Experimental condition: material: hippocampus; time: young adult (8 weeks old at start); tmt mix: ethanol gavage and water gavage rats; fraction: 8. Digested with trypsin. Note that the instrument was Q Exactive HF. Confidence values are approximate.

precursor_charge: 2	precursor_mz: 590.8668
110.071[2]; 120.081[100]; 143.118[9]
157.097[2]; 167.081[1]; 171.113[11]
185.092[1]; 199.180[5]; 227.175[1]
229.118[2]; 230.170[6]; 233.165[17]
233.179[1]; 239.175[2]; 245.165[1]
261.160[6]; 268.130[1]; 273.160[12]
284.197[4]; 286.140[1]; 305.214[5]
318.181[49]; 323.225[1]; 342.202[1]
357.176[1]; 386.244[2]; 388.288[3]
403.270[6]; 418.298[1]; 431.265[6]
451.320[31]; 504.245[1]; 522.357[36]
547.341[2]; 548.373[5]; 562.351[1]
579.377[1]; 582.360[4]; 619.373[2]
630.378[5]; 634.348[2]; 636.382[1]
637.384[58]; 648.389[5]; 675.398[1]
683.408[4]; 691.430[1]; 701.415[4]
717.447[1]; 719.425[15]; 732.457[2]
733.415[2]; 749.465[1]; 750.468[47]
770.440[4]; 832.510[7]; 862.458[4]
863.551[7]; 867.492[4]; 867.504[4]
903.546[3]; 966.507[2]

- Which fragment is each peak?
  y1 at 451.320, y3 at 637.384, y4 at 750.468, y5 at 863.551, b2 at 171.113, b3 at 318.181, b4 at 431.265, y2-H2O at 562.351, y3-H2O at 619.373, y4-H2O at 732.457, a2 at 143.118, a4 at 403.270, LL-CO internal at 199.180, LL internal at 227.175, FL-CO internal at 233.165, FL internal at 261.160, LLG internal at 284.197, immonium F at 120.081, intact tag at 305.214

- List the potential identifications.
  LGFLLGEK[TMTpro]
Confidence: confident, 98%

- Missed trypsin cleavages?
  None were missed.

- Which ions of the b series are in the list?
  b2, b3 and b4.